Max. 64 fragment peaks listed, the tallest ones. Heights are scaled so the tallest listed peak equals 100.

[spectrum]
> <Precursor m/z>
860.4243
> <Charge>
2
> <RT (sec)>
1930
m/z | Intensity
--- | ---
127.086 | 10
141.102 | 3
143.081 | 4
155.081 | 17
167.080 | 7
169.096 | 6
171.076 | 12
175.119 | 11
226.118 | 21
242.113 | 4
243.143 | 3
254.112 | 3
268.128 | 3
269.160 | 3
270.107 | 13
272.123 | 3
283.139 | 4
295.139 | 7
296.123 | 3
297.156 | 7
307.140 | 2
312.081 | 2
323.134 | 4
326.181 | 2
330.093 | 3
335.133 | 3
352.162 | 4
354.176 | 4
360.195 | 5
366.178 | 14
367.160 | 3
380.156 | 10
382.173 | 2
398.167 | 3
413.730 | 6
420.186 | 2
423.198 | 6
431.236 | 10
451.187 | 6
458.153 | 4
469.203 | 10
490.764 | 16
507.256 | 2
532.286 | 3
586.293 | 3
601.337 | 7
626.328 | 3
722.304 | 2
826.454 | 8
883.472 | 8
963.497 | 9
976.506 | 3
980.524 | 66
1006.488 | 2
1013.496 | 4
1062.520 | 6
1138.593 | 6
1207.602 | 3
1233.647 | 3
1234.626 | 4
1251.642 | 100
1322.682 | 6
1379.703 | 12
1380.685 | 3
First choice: DGPAGAPGTPGPQGISGQR
Posterior probability: 90%
Modified residues: none
Chemical formula: C71H114N24O26
Mass error: +0.3 ppm
Explained intensity: 41%
Bond coverage: 6 of 18
Cleavage: one end was not made by the enzyme
Order not fixed by the main ion series: D1-P3, P7-S16, G17-Q18
Ions assigned: 175.12 y1+, 360.20 y3+, 1251.64 y13+, 626.33 y13++, 1322.68 y14+, 1379.70 y15+, 270.11 b3+, 398.17 b5+, 469.20 b6+, 1234.63 y13-NH3+, 323.13 b4-H2O+, 380.16 b5-H2O+, 242.11 a3+, 226.12 internal-GPA, 283.14 internal-GPQ, 297.16 internal-PAGA, 507.26 internal-PGTPGP

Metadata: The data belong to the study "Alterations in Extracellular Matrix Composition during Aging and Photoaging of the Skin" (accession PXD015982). Sample details: organism: Homo sapiens; material: skin, forearm (sun-exposed); extract: insoluble ECM fraction (CNBr digest). Proteins were cut into peptides with trypsin. MS2 spectra: HCD, acquired on LTQ Orbitrap Velos.